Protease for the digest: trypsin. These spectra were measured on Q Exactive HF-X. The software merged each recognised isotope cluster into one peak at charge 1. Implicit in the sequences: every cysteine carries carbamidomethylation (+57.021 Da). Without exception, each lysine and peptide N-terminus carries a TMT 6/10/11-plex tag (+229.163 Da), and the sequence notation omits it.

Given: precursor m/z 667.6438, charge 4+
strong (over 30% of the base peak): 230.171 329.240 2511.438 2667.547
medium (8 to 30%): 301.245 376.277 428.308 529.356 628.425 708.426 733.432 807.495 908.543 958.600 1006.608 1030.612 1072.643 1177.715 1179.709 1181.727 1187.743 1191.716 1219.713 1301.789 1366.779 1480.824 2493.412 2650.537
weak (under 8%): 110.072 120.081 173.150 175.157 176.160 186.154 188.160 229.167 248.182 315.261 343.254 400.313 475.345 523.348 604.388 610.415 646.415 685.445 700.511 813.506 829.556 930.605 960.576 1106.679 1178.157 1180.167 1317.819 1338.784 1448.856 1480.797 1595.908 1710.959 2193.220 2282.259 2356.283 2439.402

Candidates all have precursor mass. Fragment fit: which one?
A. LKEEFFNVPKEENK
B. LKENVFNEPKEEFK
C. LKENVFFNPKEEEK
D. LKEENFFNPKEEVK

Answer: D

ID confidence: 99%
Ion assignments: 2667.547 (prec); 230.171 (cleaved tag); 1187.743 (y6); 376.277 (y1); 1191.716 (a6); 1072.643 (b5); 1480.824 (b8); 1219.713 (b6); 733.432 (y4); 1301.789 (y7); 1366.779 (b7); 958.600 (b4); 1338.784 (a7); 475.345 (y2); 120.081 (immonium F); 604.388 (y3); 1448.856 (y8); 829.556 (b3); 343.254 (b1); 2193.220 (b12); 930.605 (a4); 700.511 (b2); 315.261 (a1)